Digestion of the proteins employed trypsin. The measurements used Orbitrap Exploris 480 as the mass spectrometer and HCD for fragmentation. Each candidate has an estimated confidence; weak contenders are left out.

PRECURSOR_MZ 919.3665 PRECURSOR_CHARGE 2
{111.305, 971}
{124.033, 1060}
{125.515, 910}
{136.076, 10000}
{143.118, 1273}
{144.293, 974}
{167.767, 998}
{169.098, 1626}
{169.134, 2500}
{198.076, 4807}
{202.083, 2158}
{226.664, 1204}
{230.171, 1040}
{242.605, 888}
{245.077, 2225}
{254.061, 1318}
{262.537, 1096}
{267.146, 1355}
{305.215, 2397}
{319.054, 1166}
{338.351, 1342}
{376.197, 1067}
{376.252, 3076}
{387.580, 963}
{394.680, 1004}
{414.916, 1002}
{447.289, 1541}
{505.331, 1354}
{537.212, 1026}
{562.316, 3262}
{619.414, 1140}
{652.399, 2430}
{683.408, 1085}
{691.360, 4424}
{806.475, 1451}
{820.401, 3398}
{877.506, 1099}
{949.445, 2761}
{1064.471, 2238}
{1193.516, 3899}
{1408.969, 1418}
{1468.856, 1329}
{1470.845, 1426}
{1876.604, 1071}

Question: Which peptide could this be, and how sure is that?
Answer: [+304.2071]-AADEEEDEYSGGLC[+45.9877] (confident)

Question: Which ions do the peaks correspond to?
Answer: 136.076 = Y immonium | 202.083 = internal SGG | 245.077 = internal DE | 305.215 = intact tag | 376.252 = b1+ | 447.289 = b2+ | 562.316 = b3+ | 691.360 = b4+ | 820.401 = b5+ | 949.445 = b6+ | 1064.471 = b7+ | 1193.516 = b8+